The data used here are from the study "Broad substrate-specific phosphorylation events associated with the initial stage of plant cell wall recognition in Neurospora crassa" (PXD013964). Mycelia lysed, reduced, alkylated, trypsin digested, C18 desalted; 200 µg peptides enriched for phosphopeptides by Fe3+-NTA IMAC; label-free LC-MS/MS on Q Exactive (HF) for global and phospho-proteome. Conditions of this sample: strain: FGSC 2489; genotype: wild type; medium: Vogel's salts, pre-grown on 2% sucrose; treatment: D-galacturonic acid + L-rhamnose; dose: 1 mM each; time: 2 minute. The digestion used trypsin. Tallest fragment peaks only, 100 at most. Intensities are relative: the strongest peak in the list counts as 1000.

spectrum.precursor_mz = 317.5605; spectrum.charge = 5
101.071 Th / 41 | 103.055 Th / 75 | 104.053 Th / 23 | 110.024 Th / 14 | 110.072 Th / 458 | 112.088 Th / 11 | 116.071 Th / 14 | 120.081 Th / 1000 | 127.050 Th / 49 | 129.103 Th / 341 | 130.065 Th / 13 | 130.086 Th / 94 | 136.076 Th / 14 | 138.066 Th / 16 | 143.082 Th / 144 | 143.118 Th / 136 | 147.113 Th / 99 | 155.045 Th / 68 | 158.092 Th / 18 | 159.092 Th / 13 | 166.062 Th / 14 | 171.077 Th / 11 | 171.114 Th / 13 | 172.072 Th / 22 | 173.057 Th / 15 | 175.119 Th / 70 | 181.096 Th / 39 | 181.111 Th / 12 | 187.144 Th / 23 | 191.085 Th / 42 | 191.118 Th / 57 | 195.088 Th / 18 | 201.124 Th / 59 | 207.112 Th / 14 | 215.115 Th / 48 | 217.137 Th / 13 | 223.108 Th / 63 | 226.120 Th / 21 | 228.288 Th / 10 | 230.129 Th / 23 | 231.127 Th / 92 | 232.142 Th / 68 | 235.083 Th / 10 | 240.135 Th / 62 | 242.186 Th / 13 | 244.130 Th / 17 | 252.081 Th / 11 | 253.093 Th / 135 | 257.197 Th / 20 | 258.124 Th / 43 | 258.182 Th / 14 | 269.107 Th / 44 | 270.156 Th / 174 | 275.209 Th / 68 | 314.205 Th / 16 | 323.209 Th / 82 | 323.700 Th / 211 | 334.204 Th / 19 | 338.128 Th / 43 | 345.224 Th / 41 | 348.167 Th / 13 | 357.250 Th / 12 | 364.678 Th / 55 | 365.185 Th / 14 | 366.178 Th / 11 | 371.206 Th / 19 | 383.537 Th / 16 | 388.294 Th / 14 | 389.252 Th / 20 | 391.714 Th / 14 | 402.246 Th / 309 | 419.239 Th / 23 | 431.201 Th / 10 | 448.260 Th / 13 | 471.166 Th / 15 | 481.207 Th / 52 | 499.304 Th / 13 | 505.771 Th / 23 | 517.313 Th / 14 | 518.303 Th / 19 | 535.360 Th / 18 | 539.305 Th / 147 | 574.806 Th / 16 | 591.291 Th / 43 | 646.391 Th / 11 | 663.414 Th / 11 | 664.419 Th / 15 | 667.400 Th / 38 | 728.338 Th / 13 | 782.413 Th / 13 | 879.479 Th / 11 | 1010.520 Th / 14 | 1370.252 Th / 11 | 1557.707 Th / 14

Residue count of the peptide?
Residue count: 14.

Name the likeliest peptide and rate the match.
AFSMHDIDKHGIGR, probability 99%

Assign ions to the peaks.
  120.081 immonium F
  110.072 immonium H
  402.246 y4
  270.156 y5^2
  539.305 y5
  143.118 int GI-CO
  253.093 int HD
  175.119 y1
  232.142 y2
  191.118 a2
  481.207 int HDID
  215.115 y2-NH3
  269.107 int MH
  345.224 y3
  667.400 y6
  104.053 immonium M
  505.771 y9^2
  334.204 y6^2
  195.088 int HG
  158.092 y1-NH3
  244.130 int DK
  471.166 int SMHD
  391.714 y7^2
  171.114 int GI
  448.260 y8^2
  366.178 int HDI
  112.088 immonium R-NH3

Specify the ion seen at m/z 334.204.
The peak at m/z 334.204 belongs to y6^2, i.e. the last 6 residues (KHGIGR), charge 2+.

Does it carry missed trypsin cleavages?
No cut occurred after K9, so the count is 1.

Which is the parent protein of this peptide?
Arginase (aga-1, P33280), residues 247 to 260.

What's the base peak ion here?
Peak m/z 120.081 -> immonium F: the immonium ion of phenylalanine.